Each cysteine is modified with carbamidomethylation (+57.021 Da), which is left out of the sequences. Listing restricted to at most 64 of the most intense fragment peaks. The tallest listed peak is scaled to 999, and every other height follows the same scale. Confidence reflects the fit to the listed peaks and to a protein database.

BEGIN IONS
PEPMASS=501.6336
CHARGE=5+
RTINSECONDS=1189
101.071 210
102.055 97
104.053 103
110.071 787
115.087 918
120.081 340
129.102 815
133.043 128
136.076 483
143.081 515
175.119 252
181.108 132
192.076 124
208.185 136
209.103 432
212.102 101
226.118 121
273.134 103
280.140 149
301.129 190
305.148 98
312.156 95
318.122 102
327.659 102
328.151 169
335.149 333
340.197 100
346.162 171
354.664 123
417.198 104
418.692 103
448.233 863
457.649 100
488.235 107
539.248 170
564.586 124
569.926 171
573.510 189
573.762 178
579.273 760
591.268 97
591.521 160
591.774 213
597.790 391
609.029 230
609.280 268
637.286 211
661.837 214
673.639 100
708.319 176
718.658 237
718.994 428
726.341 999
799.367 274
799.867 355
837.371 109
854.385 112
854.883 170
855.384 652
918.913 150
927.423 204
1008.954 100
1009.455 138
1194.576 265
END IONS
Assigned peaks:
y1 175.119
y2 335.149
y3 448.233
y4 579.273
y5 726.341
y6 855.384
y9 1194.576
y9++ 597.790
y10++ 661.837
y12++ 799.367
y15++ 927.423
y16++ 1008.954
y17+++ 718.658
b2 143.081
b5 488.235
b7 708.319
b7++ 354.664
y2-NH3 318.122
y6-H2O 837.371
y13-H2O++ 854.385
y13-NH3++ 854.883
y15-NH3++ 918.913
a2 115.087
internal-AH-CO 181.108
internal-AH 209.103
internal-PN 212.102
internal-HY-CO 273.134
internal-AAH 280.140
internal-HY 301.129
internal-KPN 340.197
internal-AHH 346.162
internal-AAHH 417.198
Q immonium 101.071
E immonium 102.055
M immonium 104.053
H immonium 110.071
F immonium 120.081
C(cam) immonium 133.043
Y immonium 136.076
y17+++ iso1 718.994
y12++ iso1 799.867
y16++ iso1 1009.455
Call: AAAHHYGAQCDKPNKEFMLCR
Match confidence: 99%
PTMs: only the fixed ones
Elemental formula: C106H162N34O31S3
Calculated mass: 2503.1307 Da
Precursor error: +0.4 ppm
Matched intensity: 76%
Cleavages seen: 14 of 20
Protein: NADH dehydrogenase [ubiquinone] 1 alpha subcomplex subunit 8 (NDUFA8, P51970)
Protein positions: 27-47
Organism: Homo sapiens
Measured neutral mass: 2503.132 Da

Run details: Derived from Homo sapiens. Experimental condition: material: right atrium biopsy; clinical group: mitral valve regurgitation; fraction: 5. Protein digestion was performed with trypsin. Acquisition details: instrument Q Exactive, fragmentation HCD.